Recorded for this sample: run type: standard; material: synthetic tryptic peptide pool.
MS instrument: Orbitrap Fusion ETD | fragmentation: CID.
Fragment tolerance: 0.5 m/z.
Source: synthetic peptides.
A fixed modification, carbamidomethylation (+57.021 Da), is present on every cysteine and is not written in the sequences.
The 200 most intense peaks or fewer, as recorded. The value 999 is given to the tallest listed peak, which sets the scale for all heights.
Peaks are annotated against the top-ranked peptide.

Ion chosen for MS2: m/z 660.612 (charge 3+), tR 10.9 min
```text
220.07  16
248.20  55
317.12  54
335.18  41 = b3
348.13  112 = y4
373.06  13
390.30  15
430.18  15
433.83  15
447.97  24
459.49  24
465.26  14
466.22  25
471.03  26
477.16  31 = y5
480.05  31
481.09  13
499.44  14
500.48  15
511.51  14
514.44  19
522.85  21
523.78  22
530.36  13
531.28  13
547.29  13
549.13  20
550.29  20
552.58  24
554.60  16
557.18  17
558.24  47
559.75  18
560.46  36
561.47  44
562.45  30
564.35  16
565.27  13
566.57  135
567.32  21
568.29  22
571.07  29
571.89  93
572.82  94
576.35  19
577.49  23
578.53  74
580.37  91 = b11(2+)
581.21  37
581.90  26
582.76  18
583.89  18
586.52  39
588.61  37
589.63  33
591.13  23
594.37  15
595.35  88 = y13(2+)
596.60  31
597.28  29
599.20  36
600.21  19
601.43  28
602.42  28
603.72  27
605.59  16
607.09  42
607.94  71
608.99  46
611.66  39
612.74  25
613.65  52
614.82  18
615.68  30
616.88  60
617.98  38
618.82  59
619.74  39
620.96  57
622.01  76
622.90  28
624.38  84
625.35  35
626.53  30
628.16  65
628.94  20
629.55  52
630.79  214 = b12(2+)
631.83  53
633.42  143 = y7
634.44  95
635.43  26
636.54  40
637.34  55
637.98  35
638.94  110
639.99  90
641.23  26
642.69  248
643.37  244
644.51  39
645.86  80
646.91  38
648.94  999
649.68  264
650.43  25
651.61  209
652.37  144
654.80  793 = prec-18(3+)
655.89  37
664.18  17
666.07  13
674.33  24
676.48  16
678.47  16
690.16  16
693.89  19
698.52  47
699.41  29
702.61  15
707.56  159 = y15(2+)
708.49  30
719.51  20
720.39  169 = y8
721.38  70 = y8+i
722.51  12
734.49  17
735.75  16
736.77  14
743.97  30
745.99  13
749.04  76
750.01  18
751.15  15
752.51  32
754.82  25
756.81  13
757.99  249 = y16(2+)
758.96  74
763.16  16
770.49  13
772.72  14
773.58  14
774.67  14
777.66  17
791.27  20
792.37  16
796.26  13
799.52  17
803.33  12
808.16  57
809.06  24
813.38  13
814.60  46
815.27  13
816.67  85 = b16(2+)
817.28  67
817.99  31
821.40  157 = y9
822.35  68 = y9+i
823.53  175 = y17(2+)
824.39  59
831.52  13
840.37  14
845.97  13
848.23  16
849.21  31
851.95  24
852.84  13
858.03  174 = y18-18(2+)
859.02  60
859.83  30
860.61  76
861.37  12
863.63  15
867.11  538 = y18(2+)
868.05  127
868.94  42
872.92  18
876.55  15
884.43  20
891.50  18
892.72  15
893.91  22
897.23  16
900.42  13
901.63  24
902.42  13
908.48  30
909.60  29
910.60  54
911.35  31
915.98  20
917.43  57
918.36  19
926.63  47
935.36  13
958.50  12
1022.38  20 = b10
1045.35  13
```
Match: CSSMTSHGSSHTSGVESGGK
Probability correct: 99%
PTMs: only the fixed ones | Chemical formula: C75H122N26O33S2 | Calculated monoisotopic mass: 1978.8109 Da | Explained intensity: 31% | Bonds covered: 11 of 19 | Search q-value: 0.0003 | Termini: one end was not made by the enzyme | Order not fixed by the main ion series: C1-S2, S6-H7, G8-S10, G14-V15, S17-K20